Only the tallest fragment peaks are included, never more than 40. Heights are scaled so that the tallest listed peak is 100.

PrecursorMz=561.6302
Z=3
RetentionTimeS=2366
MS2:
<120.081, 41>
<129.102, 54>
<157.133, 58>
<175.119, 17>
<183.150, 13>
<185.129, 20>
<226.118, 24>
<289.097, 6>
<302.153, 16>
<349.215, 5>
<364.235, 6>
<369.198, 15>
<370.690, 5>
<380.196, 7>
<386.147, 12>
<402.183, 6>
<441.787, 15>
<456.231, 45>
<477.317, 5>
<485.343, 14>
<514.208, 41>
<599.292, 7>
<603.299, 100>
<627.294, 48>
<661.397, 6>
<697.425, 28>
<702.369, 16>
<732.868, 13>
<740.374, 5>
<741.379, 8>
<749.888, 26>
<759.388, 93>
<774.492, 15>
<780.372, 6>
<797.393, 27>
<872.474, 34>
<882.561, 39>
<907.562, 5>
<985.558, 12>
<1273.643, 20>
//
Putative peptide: ALPQC(+57.02)QLLGVFSGHR
Probability correct: 99%
Calculated monoisotopic mass: 1681.8722 Da | Explained intensity: 72% | Cleavages seen: 10 of 14 | Organism: Homo sapiens | Neutral mass: 1681.869 Da | Order not fixed by the main ion series: A1-L2, P3-Q4, C5-Q6, G13-H14
Fragment ions: {"175.119": "y1 +R", "369.198": "y3 +GH", "456.231": "y4 +S", "603.299": "y5 +F", "302.153": "y5^2", "702.369": "y6 +V", "759.388": "y7 +G", "380.196": "y7^2", "872.474": "y8 +L", "985.558": "y9 +L", "1273.643": "y11 +C(+57.02)Q", "749.888": "y13^2 +PQ", "185.129": "b2 +AL", "741.379": "y7-H2O", "157.133": "a2", "226.118": "internal PQ", "289.097": "internal QC(+57.02)", "386.147": "internal PQC(+57.02)", "402.183": "internal C(+57.02)QL", "514.208": "internal PQC(+57.02)Q", "627.294": "internal PQC(+57.02)QL", "740.374": "internal PQC(+57.02)QLL", "120.081": "immonium F"}
Probably co-isolated: LHLIPSLPLPDPIKK (3+, m/z 561.02): b3 364.235, b4 477.317, y4 485.343, y6 697.425, b7 774.492, y8 907.562

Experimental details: Species sampled: Homo sapiens. Recorded for this sample: run type: fraction series; strain: Hep3B; material: cells; health: hepatocellular carcinoma; method: Q Exactive, data-dependent LC-MS/MS; fraction: fraction 19. Spectra were acquired by HCD fragmentation.